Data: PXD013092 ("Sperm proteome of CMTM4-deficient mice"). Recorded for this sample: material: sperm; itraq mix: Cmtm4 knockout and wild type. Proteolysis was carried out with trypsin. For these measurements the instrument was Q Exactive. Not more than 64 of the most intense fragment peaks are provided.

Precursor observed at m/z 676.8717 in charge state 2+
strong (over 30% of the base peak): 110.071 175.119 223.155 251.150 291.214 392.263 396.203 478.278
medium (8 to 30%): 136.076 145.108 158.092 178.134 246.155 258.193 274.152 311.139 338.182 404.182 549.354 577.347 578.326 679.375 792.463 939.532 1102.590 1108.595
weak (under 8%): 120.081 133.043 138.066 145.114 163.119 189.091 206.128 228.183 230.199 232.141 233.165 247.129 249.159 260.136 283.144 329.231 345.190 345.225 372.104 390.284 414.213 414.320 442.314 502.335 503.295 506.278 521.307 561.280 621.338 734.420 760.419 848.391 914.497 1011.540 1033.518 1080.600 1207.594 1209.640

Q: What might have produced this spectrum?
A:
  HIYFITGETK(+144.10) (almost certain)

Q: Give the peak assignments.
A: 110.071 = imm H, 120.081 = imm F, 136.076 = imm Y, 145.108 = whole tag, 223.155 = a2, 251.150 = b2, 283.144 = internal-YF-CO, 291.214 = y1, 311.139 = internal-YF, 392.263 = y2, 396.203 = b3-H2O, 414.213 = b3, 503.295 = y3-H2O, 521.307 = y3, 561.280 = b4, 578.326 = y4, 679.375 = y5, 792.463 = y6, 939.532 = y7, 1102.590 = y8